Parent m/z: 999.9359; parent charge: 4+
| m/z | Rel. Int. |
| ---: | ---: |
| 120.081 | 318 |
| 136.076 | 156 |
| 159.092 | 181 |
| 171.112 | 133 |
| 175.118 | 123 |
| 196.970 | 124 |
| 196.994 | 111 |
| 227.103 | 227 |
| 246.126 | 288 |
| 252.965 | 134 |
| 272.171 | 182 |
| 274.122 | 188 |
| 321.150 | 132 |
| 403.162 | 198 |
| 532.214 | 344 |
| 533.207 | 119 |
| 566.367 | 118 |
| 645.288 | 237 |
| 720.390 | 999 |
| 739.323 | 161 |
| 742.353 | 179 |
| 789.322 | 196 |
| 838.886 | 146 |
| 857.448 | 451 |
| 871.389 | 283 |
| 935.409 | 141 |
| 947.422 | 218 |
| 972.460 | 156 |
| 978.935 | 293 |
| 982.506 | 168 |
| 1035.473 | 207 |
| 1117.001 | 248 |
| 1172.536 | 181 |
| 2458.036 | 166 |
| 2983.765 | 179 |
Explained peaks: 175.118 is y1 | 720.390 is y6 | 857.448 is y7 | 935.409 is y16 2+ | 978.935 is y17 2+ | 274.122 is b2 | 403.162 is b3 | 532.214 is b4 | 645.288 is b5 | 742.353 is b6 | 871.389 is b7 | 246.126 is a2 | 171.112 is int VA | 227.103 is int PE | 789.322 is int PEWNFD | 120.081 is F immonium | 136.076 is Y immonium | 159.092 is W immonium
Potential peptides:
- C[Propionamide]VEELPEWNFDGSSTFQSEGSNSDM[Oxidation]YLHPVAMFR [40%]

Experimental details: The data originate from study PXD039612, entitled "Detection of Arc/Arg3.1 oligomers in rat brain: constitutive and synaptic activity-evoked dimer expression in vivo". The sample was prepared from Rattus norvegicus. Digestion of the proteins employed trypsin. Instrument used: Orbitrap Exploris 480. Fragmentation used: HCD.